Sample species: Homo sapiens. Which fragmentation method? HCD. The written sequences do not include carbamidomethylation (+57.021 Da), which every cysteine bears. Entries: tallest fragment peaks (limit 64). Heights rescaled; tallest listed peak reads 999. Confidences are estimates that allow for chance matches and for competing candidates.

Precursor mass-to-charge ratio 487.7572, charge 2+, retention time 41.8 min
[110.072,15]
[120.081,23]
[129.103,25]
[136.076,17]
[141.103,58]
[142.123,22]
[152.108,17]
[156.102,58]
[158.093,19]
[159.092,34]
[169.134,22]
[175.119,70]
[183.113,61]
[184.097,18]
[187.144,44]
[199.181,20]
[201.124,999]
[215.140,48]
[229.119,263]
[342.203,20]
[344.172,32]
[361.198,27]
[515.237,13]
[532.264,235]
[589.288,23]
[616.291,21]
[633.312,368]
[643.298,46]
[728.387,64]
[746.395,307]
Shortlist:
1) DILTGNWR (99%)
Modified residues: none
Monoisotopic mass: 973.4981 Da
Matched intensity: 86%
From protein: Poly(A)-specific ribonuclease PNLDC1 (PNLDC1, Q8NA58)
Location: 133-140
Protein's organism: Homo sapiens
Peaks accounted for: 175.119 [y1], 361.198 [y2], 532.264 [y4], 633.312 [y5], 746.395 [y6], 229.119 [b2], 342.203 [b3], 158.093 [y1-NH3], 344.172 [y2-NH3], 515.237 [y4-NH3], 616.291 [y5-NH3], 728.387 [y6-H2O], 201.124 [a2], 187.144 [int. LT-CO], 215.140 [int. LT], 159.092 [imm. W]